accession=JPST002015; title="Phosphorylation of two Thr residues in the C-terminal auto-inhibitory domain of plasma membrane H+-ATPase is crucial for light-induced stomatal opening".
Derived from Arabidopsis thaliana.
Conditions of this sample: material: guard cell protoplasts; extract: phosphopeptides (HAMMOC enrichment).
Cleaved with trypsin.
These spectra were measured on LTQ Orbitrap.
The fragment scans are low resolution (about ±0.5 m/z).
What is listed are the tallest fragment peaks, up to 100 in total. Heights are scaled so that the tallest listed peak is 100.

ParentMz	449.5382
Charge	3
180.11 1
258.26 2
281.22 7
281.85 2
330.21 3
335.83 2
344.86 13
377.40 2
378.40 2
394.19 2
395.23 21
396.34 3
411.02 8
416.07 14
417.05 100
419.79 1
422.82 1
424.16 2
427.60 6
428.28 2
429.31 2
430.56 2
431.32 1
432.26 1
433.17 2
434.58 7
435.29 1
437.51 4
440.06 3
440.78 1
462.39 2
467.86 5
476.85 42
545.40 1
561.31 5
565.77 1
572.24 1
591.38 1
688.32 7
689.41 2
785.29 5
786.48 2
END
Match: TRHPS[+79.9663]PETWR
Estimated confidence: very high, 99%
Formula: C55H84N19O19P; Theoretical neutral mass: 1345.5928 Da; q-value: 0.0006; Stretches of unproven order: R2-H3, P4-S5, P6-R10
Labelled peaks: [(281.22, "b5-H3PO4++"), (344.86, "y5++"), (394.19, "b7-H3PO4++"), (395.23, "b3"), (396.34, "b3 iso1"), (416.07, "y9+++"), (417.05, "prec-H3PO4+++"), (467.86, "y7-H2O++"), (476.85, "y7++"), (561.31, "b5-H3PO4"), (688.32, "y5"), (689.41, "y5 iso1")]